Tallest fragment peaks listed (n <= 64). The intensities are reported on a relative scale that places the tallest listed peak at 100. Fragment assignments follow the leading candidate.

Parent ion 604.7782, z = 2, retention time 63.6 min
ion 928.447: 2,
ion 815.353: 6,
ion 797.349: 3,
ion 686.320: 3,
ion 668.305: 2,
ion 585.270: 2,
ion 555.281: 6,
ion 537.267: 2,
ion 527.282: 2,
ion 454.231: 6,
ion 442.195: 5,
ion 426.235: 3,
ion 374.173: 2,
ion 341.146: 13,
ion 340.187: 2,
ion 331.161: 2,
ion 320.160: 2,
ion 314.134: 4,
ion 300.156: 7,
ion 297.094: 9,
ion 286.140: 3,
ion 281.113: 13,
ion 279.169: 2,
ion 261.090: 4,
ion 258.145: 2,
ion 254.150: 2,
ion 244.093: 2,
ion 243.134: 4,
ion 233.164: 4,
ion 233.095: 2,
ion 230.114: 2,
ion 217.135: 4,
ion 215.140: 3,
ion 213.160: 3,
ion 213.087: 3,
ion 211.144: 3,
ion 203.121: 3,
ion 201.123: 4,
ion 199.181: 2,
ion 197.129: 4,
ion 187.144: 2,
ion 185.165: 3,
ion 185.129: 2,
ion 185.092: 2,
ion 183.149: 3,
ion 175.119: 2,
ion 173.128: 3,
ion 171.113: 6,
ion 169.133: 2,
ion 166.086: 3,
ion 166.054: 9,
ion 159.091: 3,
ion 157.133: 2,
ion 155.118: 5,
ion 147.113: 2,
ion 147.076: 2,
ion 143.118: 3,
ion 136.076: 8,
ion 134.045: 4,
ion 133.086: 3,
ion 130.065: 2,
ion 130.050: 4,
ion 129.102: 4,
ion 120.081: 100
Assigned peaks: y1 +D = 134.045, y2 +F = 281.113, b3 +TPD = 314.134, b4 +Q = 442.195, b5 +I = 555.281, b6 +M = 686.320, b7 +E = 815.353, b8 +L = 928.447, b5-H2O = 537.267, b6-H2O = 668.305, b7-H2O = 797.349, a2 = 171.113, a3 = 286.140, a5 = 527.282, internal-PD-CO = 185.092, internal-PD = 213.087, internal-EL-CO = 215.140, internal-ME-CO = 233.095, internal-EL = 243.134, internal-DQ = 244.093, internal-ME = 261.090, internal-PDQ = 341.146, internal-IME = 374.173, internal-PDQI = 454.231, internal-PDQIM = 585.270, imm F = 120.081
Proposed peptide: TPDQIMELFD (99%)
Monoisotopic mass: 1207.5431 Da | Mass error: -1.0 ppm | Share of listed intensity explained: 62% | Bond coverage: 7 of 9 | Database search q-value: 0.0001 | Observed mass: 1207.542 Da | Cleavage: one end was not made by the enzyme

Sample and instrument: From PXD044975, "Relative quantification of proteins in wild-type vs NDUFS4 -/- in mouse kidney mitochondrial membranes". The material is from Mus musculus. Conditions of this sample: material: kidney mitochondrial membranes; genotype: Ndufs4 knockout (-/-); health: Leigh syndrome model; time: age 4-5 weeks. Enzyme: trypsin. Acquisition details: instrument Q Exactive HF, fragmentation HCD.